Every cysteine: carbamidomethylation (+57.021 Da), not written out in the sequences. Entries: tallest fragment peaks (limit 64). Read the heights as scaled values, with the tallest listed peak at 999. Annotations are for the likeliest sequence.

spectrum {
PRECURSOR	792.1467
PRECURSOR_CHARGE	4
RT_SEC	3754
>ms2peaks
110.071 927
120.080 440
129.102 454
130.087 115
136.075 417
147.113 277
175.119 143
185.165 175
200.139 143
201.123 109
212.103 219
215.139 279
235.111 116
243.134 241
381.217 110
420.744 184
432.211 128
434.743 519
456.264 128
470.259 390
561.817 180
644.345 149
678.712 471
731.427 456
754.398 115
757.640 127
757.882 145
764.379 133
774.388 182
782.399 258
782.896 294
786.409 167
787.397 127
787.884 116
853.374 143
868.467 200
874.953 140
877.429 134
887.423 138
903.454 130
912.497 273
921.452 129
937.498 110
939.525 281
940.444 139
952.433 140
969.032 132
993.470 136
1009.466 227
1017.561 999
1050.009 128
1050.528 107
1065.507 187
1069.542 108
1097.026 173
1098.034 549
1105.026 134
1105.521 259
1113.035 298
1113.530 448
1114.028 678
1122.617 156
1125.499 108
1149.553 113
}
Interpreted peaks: y1 at 175.12 | y13++ at 887.42 | y16++ at 1065.51 | y17++ at 1114.03 | y18++ at 1149.55 | b6 at 731.43 | b7 at 868.47 | b7++ at 434.74 | b8 at 939.53 | b8++ at 470.26 | b15++ at 874.95 | b19+++ at 786.41 | y17-H2O++ at 1105.03 | y17-NH3++ at 1105.52 | precursor-NH3++++ at 787.88 | imm(H) at 110.07 | imm(Y) at 136.08
Putative peptide: YRGIIQHAPNLENIELYW[+31.9898]NSYNNRR, speculative

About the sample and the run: Species in the dataset: Homo sapiens and Mus musculus. Sample conditions: strain: C57BL/6; material: cerebellum; genotype: wild type; extract: whole tissue lysate (8 M urea); method: Orbitrap Exploris 480. Digestion of the proteins employed trypsin. Method used for fragmentation: HCD.